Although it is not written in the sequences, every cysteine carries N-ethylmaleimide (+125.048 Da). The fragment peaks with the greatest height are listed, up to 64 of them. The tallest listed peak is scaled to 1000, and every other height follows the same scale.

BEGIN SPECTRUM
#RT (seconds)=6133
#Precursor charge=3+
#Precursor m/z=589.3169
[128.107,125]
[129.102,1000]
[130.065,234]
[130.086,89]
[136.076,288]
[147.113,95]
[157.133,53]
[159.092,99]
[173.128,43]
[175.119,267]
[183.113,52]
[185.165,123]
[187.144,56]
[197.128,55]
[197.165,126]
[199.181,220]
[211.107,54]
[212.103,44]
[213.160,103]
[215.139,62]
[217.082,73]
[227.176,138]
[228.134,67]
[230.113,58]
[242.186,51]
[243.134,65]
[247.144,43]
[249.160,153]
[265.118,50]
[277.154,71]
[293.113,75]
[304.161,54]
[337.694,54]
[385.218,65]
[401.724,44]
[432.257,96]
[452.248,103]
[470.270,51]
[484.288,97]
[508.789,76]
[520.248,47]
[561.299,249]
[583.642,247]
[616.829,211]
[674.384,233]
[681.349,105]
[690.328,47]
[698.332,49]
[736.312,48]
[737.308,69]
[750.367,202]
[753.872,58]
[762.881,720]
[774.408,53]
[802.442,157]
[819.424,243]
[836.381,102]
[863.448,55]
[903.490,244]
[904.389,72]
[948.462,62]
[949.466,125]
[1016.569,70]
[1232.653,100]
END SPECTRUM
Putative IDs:
1. KIYESEITQLEKER, probability 0.99
Elemental formula: C77H128N20O27 | Calculated mass: 1764.9258 Da | Precursor mass error: +1.7 ppm | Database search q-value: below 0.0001 | Stretches of unproven order: S5-E6
Explained peaks:
y12 2+ 762.881
imm(Y) 136.076
y1 175.119
y4 561.299
precursor-NH3 3+ 583.642
y7 903.490
y13 2+ 819.424
y5 674.384
y10 2+ 616.829
b6 750.367
y6 802.442
int. IY-CO 249.160
y11 2+ 681.349
y7 2+ 452.248
y10 1232.653
y3 432.257
y8 2+ 508.789
int. YE 293.113
int. ES 217.082
int. IY 277.154
y8 1016.569
int. EI 243.134
int. IT 215.139
int. TQ 230.113
y12-H2O 2+ 753.872
int. IT-CO 187.144
b7 863.448
int. IT-H2O 197.128
y2 304.161
y5 2+ 337.694
b2 242.186
int. YE-CO 265.118
y6 2+ 401.724
int. TQ-H2O 212.103

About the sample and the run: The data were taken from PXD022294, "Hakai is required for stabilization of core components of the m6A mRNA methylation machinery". Sampled organism(s): Drosophila melanogaster. Recorded for this sample: strain: S2R+; material: cells; genotype: control knockdown (lacZ dsRNA). Digestion protease: trypsin. Instrument: Q Exactive Plus (fragmentation by HCD).